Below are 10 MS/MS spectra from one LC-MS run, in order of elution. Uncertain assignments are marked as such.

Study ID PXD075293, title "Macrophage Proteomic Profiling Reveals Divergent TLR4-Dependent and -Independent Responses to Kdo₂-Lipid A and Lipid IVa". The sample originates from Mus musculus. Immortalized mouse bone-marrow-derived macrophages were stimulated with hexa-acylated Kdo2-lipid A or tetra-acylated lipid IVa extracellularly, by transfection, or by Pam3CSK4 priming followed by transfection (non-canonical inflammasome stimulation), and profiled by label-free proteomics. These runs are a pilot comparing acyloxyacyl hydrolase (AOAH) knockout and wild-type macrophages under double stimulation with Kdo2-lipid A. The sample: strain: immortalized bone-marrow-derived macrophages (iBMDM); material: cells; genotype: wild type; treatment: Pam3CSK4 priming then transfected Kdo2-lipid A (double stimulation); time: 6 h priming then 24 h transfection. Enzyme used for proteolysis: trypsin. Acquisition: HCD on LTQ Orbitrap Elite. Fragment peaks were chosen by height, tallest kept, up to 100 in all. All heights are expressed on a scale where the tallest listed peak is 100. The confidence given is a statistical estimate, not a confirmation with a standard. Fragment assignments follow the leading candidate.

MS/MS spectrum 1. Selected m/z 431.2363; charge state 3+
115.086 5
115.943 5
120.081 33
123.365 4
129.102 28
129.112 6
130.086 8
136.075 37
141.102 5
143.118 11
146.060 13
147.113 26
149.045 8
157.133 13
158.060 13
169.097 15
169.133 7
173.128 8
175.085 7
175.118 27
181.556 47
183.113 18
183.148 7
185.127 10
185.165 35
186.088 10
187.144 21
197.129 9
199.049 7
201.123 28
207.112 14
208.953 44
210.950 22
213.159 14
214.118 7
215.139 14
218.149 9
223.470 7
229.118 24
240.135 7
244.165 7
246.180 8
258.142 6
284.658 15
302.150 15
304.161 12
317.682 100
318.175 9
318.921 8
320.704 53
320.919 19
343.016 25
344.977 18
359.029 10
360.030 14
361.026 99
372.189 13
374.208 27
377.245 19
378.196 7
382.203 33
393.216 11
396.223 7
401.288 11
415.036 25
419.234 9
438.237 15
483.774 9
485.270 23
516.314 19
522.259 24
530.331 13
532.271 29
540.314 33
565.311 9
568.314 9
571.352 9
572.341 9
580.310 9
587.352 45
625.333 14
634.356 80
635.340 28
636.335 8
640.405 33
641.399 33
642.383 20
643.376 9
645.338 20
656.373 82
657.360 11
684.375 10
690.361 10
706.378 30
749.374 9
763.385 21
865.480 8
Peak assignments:
129.102: y1-H2O
130.086: y1-NH3
147.113: y1
240.135: b2-H2O
246.180: y2
258.142: b2
284.658: b5-H2O++
318.175: y5++
372.189: b3
393.216: y3
485.270: b4
522.259: y4
568.314: b5-H2O
635.340: y5
642.383: y6-CH4SO
657.360: b6
706.378: y6
Peptide call: KENLTALEM[Oxidation]VK
Confidence: good

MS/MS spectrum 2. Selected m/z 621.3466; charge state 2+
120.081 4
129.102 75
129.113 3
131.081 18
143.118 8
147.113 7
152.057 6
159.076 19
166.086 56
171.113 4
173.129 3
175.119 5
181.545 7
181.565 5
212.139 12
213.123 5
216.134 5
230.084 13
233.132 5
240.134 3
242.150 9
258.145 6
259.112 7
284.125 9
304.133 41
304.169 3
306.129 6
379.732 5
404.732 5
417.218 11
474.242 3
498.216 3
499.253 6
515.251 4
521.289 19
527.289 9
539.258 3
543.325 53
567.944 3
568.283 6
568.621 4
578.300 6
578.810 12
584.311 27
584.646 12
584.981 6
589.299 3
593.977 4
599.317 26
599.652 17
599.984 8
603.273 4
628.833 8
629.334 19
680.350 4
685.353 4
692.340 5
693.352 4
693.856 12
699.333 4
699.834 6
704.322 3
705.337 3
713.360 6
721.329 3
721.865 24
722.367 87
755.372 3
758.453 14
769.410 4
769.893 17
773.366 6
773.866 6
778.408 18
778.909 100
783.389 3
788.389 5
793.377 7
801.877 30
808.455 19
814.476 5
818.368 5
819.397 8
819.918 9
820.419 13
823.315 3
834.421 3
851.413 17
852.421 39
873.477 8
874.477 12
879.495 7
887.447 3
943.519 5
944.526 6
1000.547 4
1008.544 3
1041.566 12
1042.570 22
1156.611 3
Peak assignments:
129.102: y1-H2O
143.118: a1
147.113: y1
171.113: b1
258.145: y2-H2O
515.251: y5-NH3
527.289: y10-H2O++
713.360: y7-H2O
943.519: y9
Peptide call: [Carbamidomethyl]-LQLVQAGQAEK
Confidence: speculative

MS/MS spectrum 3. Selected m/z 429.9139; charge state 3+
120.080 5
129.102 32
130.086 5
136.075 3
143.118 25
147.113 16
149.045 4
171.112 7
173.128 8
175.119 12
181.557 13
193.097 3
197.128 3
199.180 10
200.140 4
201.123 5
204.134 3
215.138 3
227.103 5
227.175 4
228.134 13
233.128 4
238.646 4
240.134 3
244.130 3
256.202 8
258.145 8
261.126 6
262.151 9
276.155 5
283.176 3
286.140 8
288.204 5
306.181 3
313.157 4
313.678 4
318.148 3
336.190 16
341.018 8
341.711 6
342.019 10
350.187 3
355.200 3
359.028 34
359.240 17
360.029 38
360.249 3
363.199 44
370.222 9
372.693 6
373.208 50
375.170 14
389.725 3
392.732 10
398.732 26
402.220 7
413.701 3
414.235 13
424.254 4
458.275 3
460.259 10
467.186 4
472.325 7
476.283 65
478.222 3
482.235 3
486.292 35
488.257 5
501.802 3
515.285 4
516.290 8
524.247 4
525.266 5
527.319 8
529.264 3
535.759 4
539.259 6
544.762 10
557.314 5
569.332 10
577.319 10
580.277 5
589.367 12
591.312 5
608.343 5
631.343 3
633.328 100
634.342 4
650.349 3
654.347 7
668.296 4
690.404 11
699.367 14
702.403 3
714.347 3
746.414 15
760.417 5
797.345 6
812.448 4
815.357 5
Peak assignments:
175.119: y1
238.646: y4++
258.145: a2
262.151: y2
286.140: b2
350.187: b6++
363.199: y3
414.235: b3
458.275: y4-H2O
476.283: y4
501.802: y9++
529.264: b4
557.314: b10++
589.367: y5
699.367: b6
812.448: b7
Peptide call: VE[Carbamidomethyl]KDGLILTSR
Confidence: tentative
Alternatives: [Carbamidomethyl]-VEKDGLILTSR, speculative
Same sequence; the site is what is uncertain.

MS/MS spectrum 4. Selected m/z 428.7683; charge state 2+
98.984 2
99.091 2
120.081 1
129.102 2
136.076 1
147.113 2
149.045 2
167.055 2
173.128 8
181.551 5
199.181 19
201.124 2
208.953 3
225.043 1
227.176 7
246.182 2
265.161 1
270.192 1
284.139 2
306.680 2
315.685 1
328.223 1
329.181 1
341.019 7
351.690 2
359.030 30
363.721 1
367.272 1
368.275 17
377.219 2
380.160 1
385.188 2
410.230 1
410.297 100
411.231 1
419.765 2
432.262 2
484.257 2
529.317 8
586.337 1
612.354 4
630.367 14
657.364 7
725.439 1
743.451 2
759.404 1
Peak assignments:
129.102: y1-H2O
147.113: y1
199.181: a2
227.176: b2
246.182: y2
265.161: y4++
306.680: y5-H2O++
315.685: y5++
328.223: b3
385.188: int TPW
419.765: prec-H2O++
432.262: y3
484.257: int TPWV
529.317: y4
612.354: y5-H2O
630.367: y5
725.439: y6-H2O
743.451: y6
Peptide call: LLTPWVK
Confidence: firm

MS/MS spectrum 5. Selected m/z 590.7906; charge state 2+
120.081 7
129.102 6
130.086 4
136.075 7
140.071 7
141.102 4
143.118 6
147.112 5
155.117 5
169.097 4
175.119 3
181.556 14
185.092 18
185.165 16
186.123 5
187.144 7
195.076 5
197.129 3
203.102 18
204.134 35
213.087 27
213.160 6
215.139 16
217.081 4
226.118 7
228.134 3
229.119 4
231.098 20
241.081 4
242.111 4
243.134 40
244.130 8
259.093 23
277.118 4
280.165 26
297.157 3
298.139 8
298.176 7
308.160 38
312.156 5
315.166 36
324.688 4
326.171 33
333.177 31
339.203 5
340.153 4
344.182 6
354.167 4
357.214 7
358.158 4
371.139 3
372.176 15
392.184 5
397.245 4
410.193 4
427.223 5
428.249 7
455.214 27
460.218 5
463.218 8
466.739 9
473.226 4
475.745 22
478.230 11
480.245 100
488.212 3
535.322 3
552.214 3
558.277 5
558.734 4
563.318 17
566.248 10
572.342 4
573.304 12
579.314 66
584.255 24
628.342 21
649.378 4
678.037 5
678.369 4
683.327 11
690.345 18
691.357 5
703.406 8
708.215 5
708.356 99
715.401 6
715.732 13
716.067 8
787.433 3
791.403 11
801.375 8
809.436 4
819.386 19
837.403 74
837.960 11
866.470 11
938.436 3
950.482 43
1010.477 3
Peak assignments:
120.081: immonium F
129.102: y1-H2O
130.086: y1-NH3
147.112: y1
187.144: int TL-CO
197.129: int TL-H2O
203.102: a2
213.087: b2-H2O
215.139: int TL
229.119: int EV
231.098: b2
241.081: int EE-H2O
243.134: int LE
259.093: int EE
315.166: y2-H2O
326.171: b3-H2O
333.177: y2
344.182: b3
354.167: int LEE-H2O
358.158: int EEV
372.176: int LEE
455.214: b4-H2O
463.218: y3-NH3
466.739: y7-H2O++
473.226: b4
475.745: y7++
480.245: y3
579.314: y4
584.255: b5-H2O
683.327: b6-H2O
690.345: y5-H2O
708.356: y5
819.386: y6-H2O
837.403: y6
950.482: y7
Peptide call: ETLEEVFE[Carbamidomethyl]K
Confidence: fair
Alternatives: ETLEEVFEK[Carbamidomethyl], speculative
Same sequence; the site is what is uncertain.

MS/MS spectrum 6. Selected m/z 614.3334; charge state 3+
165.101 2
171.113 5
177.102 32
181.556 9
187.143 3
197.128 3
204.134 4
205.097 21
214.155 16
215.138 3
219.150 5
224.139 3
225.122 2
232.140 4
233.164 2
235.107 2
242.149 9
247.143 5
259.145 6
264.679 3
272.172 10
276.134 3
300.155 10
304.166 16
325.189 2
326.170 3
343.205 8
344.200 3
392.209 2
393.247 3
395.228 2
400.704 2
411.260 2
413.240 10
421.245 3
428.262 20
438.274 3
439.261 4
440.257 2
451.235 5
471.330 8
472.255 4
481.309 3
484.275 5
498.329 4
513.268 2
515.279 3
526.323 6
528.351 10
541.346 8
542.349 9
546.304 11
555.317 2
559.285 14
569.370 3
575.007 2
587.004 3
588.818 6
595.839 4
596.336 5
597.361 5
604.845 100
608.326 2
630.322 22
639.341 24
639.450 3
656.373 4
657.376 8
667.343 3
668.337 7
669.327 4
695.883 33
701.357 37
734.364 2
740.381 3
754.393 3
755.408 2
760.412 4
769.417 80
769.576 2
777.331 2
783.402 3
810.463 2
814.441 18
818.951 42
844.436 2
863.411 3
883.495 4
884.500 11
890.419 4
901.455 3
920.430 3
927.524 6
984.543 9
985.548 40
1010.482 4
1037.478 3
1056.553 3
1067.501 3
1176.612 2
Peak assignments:
177.102: a2
204.134: y1
205.097: b2
264.679: y4++
304.166: b3
451.235: b4
515.279: y8++
528.351: y4
546.304: b5-H2O
588.818: y9++
608.326: prec-H2O+++
639.341: y10++
695.883: y11++
760.412: y12-H2O++
769.417: y12++
818.951: y13++
901.455: y7
Peptide call: GFVFITFKEEDPVKK[Carbamidomethyl]
Confidence: tentative
Alternatives: GFVFITFKEEDPVK[Carbamidomethyl]K, speculative; GFVFITFK[Carbamidomethyl]EEDPVKK, speculative
Same sequence; the site is what is uncertain.

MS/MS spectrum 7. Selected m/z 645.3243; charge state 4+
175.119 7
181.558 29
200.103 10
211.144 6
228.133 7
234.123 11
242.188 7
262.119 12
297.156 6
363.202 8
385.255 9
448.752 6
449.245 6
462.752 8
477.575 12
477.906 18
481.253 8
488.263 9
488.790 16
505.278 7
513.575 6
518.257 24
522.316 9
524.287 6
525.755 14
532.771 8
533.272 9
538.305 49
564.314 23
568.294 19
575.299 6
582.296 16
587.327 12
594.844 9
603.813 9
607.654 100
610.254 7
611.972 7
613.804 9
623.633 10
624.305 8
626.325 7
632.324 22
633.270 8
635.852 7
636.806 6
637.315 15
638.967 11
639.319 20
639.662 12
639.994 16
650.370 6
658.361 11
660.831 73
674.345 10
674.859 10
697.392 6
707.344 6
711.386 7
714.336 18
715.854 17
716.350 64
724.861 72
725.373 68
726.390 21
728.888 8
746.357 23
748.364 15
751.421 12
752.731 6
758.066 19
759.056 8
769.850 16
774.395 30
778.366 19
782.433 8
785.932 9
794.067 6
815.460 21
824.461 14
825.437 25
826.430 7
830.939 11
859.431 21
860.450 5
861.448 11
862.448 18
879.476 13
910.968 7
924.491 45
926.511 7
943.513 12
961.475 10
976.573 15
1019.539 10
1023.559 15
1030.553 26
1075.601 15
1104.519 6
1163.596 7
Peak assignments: none made
Peptide call: none found

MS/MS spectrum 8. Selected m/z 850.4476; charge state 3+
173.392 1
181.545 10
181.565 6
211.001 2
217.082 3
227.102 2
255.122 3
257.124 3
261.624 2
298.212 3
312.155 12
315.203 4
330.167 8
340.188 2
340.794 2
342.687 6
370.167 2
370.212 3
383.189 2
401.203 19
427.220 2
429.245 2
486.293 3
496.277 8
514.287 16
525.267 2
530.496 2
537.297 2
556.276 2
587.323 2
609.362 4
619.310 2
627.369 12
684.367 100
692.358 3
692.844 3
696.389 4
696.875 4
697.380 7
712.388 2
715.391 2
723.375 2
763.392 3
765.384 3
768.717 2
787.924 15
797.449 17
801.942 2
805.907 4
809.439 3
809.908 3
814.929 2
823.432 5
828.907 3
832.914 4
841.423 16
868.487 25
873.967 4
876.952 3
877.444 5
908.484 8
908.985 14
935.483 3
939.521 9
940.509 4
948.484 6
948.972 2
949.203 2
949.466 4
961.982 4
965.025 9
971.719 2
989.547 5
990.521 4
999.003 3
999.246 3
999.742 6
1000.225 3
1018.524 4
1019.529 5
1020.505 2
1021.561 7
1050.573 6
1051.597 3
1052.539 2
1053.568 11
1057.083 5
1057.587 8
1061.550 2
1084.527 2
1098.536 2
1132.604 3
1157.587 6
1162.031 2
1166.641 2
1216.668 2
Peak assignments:
217.082: b2
227.102: int EP
257.124: int NAA
298.212: int IAL
312.155: b3-H2O
315.203: y3
330.167: b3
340.188: int PEL
342.687: y7++
383.189: b4-H2O
401.203: b4
429.245: y4
486.293: a5
496.277: b5-H2O
514.287: b5
525.267: int PELNA
609.362: b6-H2O
619.310: b11-NH3++
627.369: b6
684.367: y7
696.875: y14++
697.380: y14++ 13C
797.449: y8
805.907: b14++
832.914: b15-NH3++
841.423: b15++
868.487: y9
876.952: b16++
939.521: y10
961.982: y18++
1018.524: y19++
1052.539: b20-NH3++
1053.568: y11
1157.587: b10
1166.641: y12
Peptide call: DTIALLC[Carbamidomethyl]KP[Oxidation]EPELNAAIPSANPAK
Confidence: fair

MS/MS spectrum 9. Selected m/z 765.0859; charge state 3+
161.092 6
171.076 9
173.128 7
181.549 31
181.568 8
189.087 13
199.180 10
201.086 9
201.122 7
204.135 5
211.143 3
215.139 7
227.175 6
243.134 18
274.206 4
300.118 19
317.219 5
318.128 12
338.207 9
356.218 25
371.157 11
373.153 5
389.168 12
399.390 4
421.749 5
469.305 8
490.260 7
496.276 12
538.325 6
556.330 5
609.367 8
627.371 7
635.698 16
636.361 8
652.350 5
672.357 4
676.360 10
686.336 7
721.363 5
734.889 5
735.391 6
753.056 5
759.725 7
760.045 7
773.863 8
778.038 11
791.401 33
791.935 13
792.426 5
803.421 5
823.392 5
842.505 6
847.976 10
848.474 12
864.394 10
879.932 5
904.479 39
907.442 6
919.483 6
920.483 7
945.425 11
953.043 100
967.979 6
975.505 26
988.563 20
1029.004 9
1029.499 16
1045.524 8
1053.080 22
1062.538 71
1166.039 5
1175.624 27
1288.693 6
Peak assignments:
161.092: a2
171.076: b2-H2O
189.087: b2
204.135: y1
300.118: b3-H2O
317.219: y2
318.128: b3
371.157: b4-H2O
389.168: b4
421.749: y7++
734.889: y13++
735.391: y13++ 13C
842.505: y7
847.976: y15++
848.474: y15++ 13C
953.043: y17++
988.563: y18++
1053.080: y19++
Peptide call: STEAPLIIRPDSGNPLDTVLK[Carbamidomethyl]
Confidence: tentative

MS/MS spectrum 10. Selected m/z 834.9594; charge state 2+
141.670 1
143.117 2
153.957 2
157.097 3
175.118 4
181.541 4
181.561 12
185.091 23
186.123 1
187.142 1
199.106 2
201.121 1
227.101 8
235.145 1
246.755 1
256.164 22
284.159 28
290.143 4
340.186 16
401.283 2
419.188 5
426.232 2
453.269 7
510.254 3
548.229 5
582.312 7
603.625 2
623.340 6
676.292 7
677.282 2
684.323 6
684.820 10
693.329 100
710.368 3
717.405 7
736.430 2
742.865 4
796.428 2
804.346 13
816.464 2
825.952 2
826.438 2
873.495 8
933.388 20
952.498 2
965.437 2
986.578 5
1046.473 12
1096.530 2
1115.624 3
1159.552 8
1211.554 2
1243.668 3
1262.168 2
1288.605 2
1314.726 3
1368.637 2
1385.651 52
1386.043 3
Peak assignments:
175.118: y1
401.283: y3
426.232: b5
717.405: y6
796.428: b8
816.464: y7
825.952: prec-H2O++
826.438: prec-NH3++
873.495: y8
952.498: b10
986.578: y9
1115.624: y10
1243.668: y11
1314.726: y12
Peptide call: GPSLAQELGVGC[Carbamidomethyl]VLIR
Confidence: good